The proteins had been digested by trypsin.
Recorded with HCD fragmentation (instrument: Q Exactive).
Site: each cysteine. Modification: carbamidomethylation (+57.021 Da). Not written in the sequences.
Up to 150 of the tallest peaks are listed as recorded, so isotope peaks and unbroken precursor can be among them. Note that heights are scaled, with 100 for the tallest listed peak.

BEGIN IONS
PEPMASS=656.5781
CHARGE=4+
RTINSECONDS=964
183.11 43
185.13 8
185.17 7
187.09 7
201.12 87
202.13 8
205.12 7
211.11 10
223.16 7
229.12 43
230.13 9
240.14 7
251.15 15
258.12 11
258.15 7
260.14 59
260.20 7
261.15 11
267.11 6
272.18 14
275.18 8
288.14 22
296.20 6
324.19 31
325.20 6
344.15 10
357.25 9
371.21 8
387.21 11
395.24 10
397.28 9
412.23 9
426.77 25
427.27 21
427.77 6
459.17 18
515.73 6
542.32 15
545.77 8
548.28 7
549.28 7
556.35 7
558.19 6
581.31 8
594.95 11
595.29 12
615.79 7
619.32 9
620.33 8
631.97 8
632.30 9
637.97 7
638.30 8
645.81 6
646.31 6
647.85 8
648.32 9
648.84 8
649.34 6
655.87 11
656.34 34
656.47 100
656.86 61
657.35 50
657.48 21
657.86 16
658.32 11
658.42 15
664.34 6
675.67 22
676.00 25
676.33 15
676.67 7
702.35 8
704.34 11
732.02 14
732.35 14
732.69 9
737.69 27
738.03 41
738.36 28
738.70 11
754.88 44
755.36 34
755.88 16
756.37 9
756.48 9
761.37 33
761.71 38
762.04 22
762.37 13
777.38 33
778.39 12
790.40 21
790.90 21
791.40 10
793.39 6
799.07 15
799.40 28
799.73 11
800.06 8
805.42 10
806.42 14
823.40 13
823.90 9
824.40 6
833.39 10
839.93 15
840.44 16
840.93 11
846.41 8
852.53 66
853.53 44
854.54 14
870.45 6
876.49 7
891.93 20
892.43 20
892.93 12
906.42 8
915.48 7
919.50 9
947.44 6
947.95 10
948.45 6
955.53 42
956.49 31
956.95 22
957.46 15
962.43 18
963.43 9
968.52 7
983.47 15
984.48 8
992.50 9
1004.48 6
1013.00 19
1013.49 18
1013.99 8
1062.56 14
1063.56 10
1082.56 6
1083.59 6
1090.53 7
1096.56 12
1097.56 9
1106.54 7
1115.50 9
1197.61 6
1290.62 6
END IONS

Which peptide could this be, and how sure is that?
1. EVLAWLEHNQLAEKEEYEHQK | very high, 99%

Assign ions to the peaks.
y2 (275.18) | y3 (412.23) | y5 (704.34) | y6 (833.39) | y7 (962.43) | y8 (1090.53) | y8^2 (545.77) | y10 (1290.62) | y10^2 (645.81) | y11^2 (702.35) | y13^2 (823.40) | y14^2 (891.93) | y14^3 (594.95) | y15^3 (637.97) | y16^2 (1013.00) | y16^3 (675.67) | y17^3 (737.69) | y18^3 (761.37) | y19^3 (799.07) | b2 (229.12) | b18^2 (1106.54) | b18^3 (738.03) | y2-NH3 (258.15) | y15-H2O^2 (947.44) | y15-NH3^2 (947.95) | y16-NH3^2 (1004.48) | b2-H2O (211.11) | b3-H2O (324.19) | b4-H2O (395.24) | b5-H2O (581.31) | a2 (201.12) | int LAW (371.21) | a2 13C (202.13) | b3-H2O 13C (325.20) | y14^3 13C (595.29) | y15^3 13C (638.30) | y10^2 13C (646.31) | y16^3 13C (676.00) | y16^3 13C2 (676.33) | y16^3 13C3 (676.67) | b18^3 13C (738.36) | b18^3 13C2 (738.70) | y18^3 13C (761.71) | y18^3 13C2 (762.04) | y18^3 13C3 (762.37) | y19^3 13C (799.40) | y19^3 13C2 (799.73) | y19^3 13C3 (800.06) | y13^2 13C (823.90) | y14^2 13C (892.43) | y15-NH3^2 13C (948.45) | y7 13C (963.43) | y16^2 13C (1013.49) | y16^2 13C2 (1013.99)

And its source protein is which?
Heat shock 70 kDa protein 6 (HSPA6, P17066), residues 578 to 598.